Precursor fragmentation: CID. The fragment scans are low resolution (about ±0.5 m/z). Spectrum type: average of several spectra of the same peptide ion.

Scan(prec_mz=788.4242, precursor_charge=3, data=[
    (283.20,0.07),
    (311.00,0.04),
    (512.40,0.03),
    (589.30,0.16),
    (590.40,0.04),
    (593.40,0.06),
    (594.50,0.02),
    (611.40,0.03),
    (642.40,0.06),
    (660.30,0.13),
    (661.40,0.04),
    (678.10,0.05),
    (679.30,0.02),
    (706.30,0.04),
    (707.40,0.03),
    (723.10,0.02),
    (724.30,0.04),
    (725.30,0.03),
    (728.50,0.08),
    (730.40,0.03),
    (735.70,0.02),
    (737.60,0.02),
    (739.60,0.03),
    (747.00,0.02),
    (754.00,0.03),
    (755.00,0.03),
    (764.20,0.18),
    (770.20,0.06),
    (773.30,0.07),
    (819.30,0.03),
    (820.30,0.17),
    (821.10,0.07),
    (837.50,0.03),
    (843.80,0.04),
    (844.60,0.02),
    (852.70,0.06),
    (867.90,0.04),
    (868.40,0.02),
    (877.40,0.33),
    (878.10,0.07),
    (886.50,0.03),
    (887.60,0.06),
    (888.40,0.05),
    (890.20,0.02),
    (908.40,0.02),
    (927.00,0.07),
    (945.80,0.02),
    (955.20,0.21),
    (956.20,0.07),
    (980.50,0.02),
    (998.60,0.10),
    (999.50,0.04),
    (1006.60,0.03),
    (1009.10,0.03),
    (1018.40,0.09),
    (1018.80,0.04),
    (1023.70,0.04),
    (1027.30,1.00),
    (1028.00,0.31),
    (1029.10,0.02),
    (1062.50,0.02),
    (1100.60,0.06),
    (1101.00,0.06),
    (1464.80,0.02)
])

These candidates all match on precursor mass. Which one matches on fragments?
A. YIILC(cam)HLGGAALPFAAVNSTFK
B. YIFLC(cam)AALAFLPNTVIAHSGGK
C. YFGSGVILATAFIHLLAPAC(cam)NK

Final answer: C, YFGSGVILATAFIHLLAPAC(cam)NK. b and y ions matched: 4 for A, 3 for B and 26 for C.

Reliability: 99%
Marked peaks:
* 283.20 = a2
* 311.00 = b2
* 589.30 = y5
* 590.40 = y5 isotope
* 611.40 = b6
* 660.30 = y6
* 661.40 = y6 isotope
* 678.10 = y12++
* 706.30 = b7-H2O
* 724.30 = b7
* 728.50 = y13++
* 739.60 = b14++
* 764.20 = y14++
* 773.30 = y7
* 820.30 = y15++
* 837.50 = b8
* 852.70 = b16++
* 877.40 = y16++
* 886.50 = y8
* 908.40 = b9
* 955.20 = y18++
* 998.60 = y19++
* 1006.60 = y9-NH3
* 1018.40 = y20-H2O++ or y20-NH3++
* 1023.70 = y9
* 1027.30 = y20++